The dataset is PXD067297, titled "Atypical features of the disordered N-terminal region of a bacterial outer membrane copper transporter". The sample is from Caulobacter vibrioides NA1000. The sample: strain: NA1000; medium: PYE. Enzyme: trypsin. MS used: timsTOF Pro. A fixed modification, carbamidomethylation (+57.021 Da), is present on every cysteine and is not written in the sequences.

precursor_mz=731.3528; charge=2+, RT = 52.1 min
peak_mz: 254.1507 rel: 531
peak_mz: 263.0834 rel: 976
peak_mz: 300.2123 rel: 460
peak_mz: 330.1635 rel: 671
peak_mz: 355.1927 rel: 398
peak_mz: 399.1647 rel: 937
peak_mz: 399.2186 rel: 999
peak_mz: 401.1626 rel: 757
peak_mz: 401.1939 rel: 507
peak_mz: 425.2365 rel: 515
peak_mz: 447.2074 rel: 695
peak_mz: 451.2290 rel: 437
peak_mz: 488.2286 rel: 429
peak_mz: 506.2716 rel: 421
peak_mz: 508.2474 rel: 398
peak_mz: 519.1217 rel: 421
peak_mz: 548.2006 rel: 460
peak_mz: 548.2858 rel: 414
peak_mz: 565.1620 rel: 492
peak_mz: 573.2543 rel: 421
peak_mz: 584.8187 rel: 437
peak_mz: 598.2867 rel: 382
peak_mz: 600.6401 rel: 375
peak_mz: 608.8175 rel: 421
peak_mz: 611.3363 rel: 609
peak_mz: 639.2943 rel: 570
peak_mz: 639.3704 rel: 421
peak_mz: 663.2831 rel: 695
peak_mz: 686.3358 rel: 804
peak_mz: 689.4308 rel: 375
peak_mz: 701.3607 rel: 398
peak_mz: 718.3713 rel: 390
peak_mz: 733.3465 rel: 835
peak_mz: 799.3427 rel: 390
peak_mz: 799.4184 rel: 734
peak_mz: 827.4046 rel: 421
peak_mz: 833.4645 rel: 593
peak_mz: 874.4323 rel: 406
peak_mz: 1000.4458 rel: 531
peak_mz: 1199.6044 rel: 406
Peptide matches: {"TSPIDTALTDLADE": "55%"}
Peak annotations:
peak_mz: 254.1507 rel: 531 ion: unknown
peak_mz: 263.0834 rel: 976 ion: y2
peak_mz: 300.2123 rel: 460 ion: unknown
peak_mz: 330.1635 rel: 671 ion: internal IDT
peak_mz: 355.1927 rel: 398 ion: unknown
peak_mz: 399.1647 rel: 937 ion: unknown
peak_mz: 399.2186 rel: 999 ion: b4
peak_mz: 401.1626 rel: 757 ion: unknown
peak_mz: 401.1939 rel: 507 ion: unknown
peak_mz: 425.2365 rel: 515 ion: unknown
peak_mz: 447.2074 rel: 695 ion: y4
peak_mz: 451.2290 rel: 437 ion: unknown
peak_mz: 488.2286 rel: 429 ion: unknown
peak_mz: 506.2716 rel: 421 ion: unknown
peak_mz: 508.2474 rel: 398 ion: unknown
peak_mz: 519.1217 rel: 421 ion: unknown
peak_mz: 548.2006 rel: 460 ion: unknown
peak_mz: 548.2858 rel: 414 ion: unknown
peak_mz: 565.1620 rel: 492 ion: unknown
peak_mz: 573.2543 rel: 421 ion: unknown
peak_mz: 584.8187 rel: 437 ion: unknown
peak_mz: 598.2867 rel: 382 ion: unknown
peak_mz: 600.6401 rel: 375 ion: unknown
peak_mz: 608.8175 rel: 421 ion: unknown
peak_mz: 611.3363 rel: 609 ion: internal PIDTAL
peak_mz: 639.2943 rel: 570 ion: unknown
peak_mz: 639.3704 rel: 421 ion: unknown
peak_mz: 663.2831 rel: 695 ion: y6
peak_mz: 686.3358 rel: 804 ion: b7
peak_mz: 689.4308 rel: 375 ion: unknown
peak_mz: 701.3607 rel: 398 ion: unknown
peak_mz: 718.3713 rel: 390 ion: unknown
peak_mz: 733.3465 rel: 835 ion: unknown
peak_mz: 799.3427 rel: 390 ion: unknown
peak_mz: 799.4184 rel: 734 ion: b8
peak_mz: 827.4046 rel: 421 ion: unknown
peak_mz: 833.4645 rel: 593 ion: unknown
peak_mz: 874.4323 rel: 406 ion: unknown
peak_mz: 1000.4458 rel: 531 ion: unknown
peak_mz: 1199.6044 rel: 406 ion: b12